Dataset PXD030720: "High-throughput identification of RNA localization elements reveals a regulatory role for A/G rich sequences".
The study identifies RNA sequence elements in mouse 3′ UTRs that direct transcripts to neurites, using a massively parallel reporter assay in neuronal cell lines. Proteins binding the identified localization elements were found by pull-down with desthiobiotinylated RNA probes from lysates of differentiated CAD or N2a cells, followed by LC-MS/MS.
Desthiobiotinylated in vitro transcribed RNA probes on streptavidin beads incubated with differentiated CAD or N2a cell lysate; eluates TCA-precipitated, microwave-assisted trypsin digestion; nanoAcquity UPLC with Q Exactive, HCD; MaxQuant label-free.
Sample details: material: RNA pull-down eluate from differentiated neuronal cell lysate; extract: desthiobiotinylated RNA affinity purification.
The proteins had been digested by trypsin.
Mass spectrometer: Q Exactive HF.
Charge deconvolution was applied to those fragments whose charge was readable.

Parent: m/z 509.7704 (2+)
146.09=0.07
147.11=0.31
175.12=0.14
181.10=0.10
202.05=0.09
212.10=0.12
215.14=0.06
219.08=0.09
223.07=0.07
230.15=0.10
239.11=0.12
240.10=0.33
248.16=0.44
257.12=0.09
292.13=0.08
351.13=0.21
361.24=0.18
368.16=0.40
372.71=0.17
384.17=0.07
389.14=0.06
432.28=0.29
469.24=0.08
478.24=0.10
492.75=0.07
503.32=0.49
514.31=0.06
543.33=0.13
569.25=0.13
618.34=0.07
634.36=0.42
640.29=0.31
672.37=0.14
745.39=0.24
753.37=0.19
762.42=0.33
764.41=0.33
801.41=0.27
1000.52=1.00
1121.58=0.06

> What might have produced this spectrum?
1) QQQMAALTK, probability 99%

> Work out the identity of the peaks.
147.11 (y1), 215.14 (int(LT)), 230.15 (y2-H2O), 239.11 (b2-H2O), 240.10 (b2-NH3), 248.16 (y2), 257.12 (b2), 361.24 (y3), 368.16 (b3-NH3), 372.71 (y7-H2O++), 432.28 (y4), 503.32 (y5), 569.25 (b5-H2O), 634.36 (y6), 640.29 (b6-H2O), 745.39 (y7-NH3), 753.37 (b7-H2O), 762.42 (y7)

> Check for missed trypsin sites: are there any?
No site was missed.